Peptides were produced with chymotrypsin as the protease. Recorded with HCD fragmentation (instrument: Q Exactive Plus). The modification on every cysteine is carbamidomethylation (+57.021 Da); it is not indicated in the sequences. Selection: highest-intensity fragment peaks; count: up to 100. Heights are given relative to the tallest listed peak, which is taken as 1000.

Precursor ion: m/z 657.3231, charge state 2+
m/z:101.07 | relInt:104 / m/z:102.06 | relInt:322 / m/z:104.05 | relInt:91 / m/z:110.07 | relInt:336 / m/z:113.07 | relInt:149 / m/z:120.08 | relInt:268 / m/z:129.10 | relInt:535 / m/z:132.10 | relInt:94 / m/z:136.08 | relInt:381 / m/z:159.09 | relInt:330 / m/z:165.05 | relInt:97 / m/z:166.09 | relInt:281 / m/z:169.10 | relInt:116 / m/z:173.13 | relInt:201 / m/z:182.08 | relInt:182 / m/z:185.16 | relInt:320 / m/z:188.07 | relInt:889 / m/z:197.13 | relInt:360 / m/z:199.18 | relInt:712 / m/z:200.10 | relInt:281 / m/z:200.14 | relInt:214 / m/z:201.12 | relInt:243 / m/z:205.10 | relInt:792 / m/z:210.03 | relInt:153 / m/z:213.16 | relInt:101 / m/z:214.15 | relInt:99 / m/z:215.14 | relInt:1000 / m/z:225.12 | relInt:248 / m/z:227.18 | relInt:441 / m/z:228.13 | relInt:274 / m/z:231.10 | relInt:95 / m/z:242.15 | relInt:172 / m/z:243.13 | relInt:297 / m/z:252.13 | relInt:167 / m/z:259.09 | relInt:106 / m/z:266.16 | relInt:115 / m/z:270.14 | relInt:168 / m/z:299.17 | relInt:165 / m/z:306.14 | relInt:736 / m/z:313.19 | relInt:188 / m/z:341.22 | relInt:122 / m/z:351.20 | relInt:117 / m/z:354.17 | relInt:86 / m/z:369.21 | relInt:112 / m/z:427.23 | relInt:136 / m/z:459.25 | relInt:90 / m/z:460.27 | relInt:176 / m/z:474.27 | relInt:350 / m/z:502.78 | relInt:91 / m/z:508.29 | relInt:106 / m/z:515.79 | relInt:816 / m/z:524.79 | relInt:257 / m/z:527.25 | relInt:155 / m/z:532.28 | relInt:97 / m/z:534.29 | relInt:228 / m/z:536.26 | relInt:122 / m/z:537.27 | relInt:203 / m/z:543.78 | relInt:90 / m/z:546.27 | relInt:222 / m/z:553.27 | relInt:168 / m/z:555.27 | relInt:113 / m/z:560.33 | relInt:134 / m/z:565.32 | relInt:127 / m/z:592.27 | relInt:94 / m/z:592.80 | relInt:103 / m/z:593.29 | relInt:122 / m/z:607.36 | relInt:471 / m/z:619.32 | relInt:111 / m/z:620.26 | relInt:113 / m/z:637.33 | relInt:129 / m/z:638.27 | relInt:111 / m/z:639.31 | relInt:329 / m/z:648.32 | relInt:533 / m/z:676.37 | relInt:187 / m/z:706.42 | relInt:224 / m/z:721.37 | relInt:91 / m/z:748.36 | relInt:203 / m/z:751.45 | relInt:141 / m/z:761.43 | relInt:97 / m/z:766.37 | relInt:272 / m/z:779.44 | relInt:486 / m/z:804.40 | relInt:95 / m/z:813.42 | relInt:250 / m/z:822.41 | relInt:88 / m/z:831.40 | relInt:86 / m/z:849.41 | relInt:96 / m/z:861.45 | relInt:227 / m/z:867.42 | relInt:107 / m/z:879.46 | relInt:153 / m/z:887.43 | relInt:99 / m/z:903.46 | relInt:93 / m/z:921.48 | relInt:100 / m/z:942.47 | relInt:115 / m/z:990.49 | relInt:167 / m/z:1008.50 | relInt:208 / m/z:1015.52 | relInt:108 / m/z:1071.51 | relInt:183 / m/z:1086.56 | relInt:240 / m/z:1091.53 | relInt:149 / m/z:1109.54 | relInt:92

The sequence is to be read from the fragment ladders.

At charge 2+, a precursor m/z of 657.3231 gives a neutral mass of 1312.632 Da.

y-ion series, C-terminus onward, starting at 19.018 (water plus a proton):
y1 205.10: +186.08 = W
y2 306.14: +101.04 = T
y? 676.37: +370.23 = residues left unassigned
y? 813.42: +137.05 = H
y? 942.47: +129.05 = E
y? 1071.51: +129.04 = E
Last y ion to whole peptide (MH+): 242.13 = a gap, perhaps E + L/I, or K + N

b ions read from the N-terminal end; the starting point is a proton (1.007):
b2 243.13: +242.12 = a gap, perhaps E + L/I, or K + N
b? 766.37: +523.24 = residues left unassigned
b? 879.46: +113.09 = L/I
b? 1008.50: +129.04 = E
b? 1109.54: +101.04 = T
Mass difference, last b ion to MH+ minus H2O: 186.09 = W

From b 766.37, y 676.37 and the neutral mass: 128.09 = K

What the steps support is [gap 242.12]EEHKLETW; they leave the rest open. L is written for L/I.

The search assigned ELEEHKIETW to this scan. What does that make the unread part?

242.12 = EL (calculated 242.127)
Total: 1312.630 Da calculated, 1312.632 Da from the precursor.

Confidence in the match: 99%
Ion assignments: a2+ at 215.14, y1+ at 205.10, y2+ at 306.14, precursor-H2O++ at 648.32, immonium H at 110.07, immonium W at 159.09, a1+ at 102.06, b2+ at 243.13, b6+ at 766.37, y6+ at 813.42, b2-H2O+ at 225.12, b7-H2O+ at 861.45, b9-H2O++ at 546.27, b8+ at 1008.50, b6-H2O+ at 748.36, y5+ at 676.37, y8+ at 1071.51, b8-H2O+ at 990.49, y8-H2O++ at 527.25, b7+ at 879.46, b9-H2O+ at 1091.53, y8++ at 536.26, y7+ at 942.47, b9++ at 555.27, b5-H2O+ at 620.26, int EHKI at 508.29, y9++ at 592.80, b9+ at 1109.54